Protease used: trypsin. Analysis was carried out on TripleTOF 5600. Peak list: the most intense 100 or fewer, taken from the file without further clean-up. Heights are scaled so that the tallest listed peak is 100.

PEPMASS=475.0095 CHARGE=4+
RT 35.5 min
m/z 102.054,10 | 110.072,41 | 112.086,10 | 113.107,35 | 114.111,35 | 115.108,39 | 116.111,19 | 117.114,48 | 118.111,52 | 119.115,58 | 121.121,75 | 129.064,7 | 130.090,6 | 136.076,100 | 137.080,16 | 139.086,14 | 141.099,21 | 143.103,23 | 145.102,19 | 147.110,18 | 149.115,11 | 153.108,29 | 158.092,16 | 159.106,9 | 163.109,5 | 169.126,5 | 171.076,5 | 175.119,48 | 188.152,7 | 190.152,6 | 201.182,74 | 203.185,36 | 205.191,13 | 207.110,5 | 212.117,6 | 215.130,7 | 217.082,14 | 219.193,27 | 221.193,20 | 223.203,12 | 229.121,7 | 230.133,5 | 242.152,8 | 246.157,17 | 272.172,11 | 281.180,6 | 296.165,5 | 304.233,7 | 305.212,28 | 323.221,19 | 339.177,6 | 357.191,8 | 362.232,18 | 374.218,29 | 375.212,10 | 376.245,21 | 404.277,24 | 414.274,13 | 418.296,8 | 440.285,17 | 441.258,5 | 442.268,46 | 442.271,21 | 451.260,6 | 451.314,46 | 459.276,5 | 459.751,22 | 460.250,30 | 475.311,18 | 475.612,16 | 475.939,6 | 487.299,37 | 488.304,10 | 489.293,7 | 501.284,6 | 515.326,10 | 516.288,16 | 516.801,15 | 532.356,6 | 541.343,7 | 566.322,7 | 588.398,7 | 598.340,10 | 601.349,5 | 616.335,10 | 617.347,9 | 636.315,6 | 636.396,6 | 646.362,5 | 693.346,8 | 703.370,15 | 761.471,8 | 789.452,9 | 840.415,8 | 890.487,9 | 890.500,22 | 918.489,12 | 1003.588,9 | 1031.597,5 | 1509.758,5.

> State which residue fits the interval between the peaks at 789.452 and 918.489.
With a residue mass of 129.043, glutamate (E) matches the gap of 129.037.

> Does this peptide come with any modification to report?
Yes. Modification entry: an iTRAQ 8-plex tag on the N-terminus.

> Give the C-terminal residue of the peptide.
Arginine (R).

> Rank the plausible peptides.
(+304.21)-ARQEELYSELQAR (firm)

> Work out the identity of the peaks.
m/z 102.054: imm(E)
m/z 112.086: imm(R-NH3)
m/z 113.107: reporter ion
m/z 114.111: reporter ion
m/z 115.108: reporter ion
m/z 116.111: reporter ion
m/z 117.114: reporter ion
m/z 118.111: reporter ion
m/z 119.115: reporter ion
m/z 121.121: reporter ion
m/z 136.076: imm(Y)
m/z 137.080: imm(Y) isotope
m/z 158.092: y1-NH3
m/z 175.119: y1
m/z 246.157: y2
m/z 305.212: tag ion
m/z 357.191: y3-NH3
m/z 374.218: y3
m/z 376.245: b1
m/z 459.751: b5++
m/z 487.299: y4
m/z 488.304: y4 isotope
m/z 515.326: b2-NH3
m/z 516.288: b6++
m/z 532.356: b2
m/z 598.340: y5-H2O
m/z 616.335: y5
m/z 703.370: y6
m/z 789.452: b4
m/z 890.500: a5
m/z 918.489: b5
m/z 1003.588: a6
m/z 1031.597: b6

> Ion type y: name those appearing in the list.
y1, y2, y3, y4, y5 and y6.

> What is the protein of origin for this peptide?
Plectin (PLEC, Q15149), residues 3356 to 3368.